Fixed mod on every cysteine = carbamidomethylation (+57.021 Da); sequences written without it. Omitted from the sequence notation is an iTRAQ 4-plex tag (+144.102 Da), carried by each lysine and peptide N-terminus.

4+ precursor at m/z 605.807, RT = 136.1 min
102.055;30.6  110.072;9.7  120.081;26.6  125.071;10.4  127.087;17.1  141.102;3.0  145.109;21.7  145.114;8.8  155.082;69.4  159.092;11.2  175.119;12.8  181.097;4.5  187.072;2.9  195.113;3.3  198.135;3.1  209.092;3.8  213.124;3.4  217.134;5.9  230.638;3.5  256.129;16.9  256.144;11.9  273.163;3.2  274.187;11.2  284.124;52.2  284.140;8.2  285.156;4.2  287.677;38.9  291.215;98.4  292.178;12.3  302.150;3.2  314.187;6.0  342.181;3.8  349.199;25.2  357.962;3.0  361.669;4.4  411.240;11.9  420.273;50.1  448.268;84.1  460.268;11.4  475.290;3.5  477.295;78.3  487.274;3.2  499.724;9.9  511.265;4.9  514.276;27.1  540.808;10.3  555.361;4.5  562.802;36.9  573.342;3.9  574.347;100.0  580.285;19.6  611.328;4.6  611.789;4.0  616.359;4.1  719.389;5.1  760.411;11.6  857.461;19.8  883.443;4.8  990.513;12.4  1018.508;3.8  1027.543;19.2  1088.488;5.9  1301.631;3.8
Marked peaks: 291.215 [y1+]; 477.295 [y2+]; 574.347 [y3+]; 287.677 [y3++]; 760.411 [y5+]; 857.461 [y6+]; 292.178 [b1+]; 349.199 [b2+]; 448.268 [b3+]; 616.359 [b5+]; 611.789 [b10++]; 274.187 [y1-NH3+]; 460.268 [y2-NH3+]; 230.638 [y2-NH3++]; 1027.543 [b9-H3PO4+]; 514.276 [b9-H3PO4++]; 562.802 [b10-H3PO4++]; 611.328 [b11-H3PO4++]; 420.273 [a3+]; 127.087 [internal PG-CO]; 155.082 [internal PG]; 187.072 [internal EG]; 195.113 [internal PP]; 256.144 [internal PW-CO]; 284.124 [internal PGE]; 284.140 [internal PW]; 302.150 [internal FPG]; 342.181 [internal PPF]; 511.265 [internal PAEGR]; 102.055 [imm E]; 120.081 [imm F]; 159.092 [imm W]; 145.109 [cleaved tag]
Assignment: FGVPAEGRS(ph)PPPFPGEPWK
P(correct): 0.99
Theoretical neutral mass: 2419.1970 Da
Protein's organism: Mus musculus

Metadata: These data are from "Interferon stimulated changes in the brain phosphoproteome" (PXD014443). Sample organism: Mus musculus. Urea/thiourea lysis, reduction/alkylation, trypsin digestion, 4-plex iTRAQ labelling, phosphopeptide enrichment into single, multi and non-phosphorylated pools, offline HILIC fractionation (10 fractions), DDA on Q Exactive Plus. Sample conditions: material: primary astrocytes; extract: singly phosphorylated peptides; fraction: 2. Proteins were subjected to digestion with trypsin.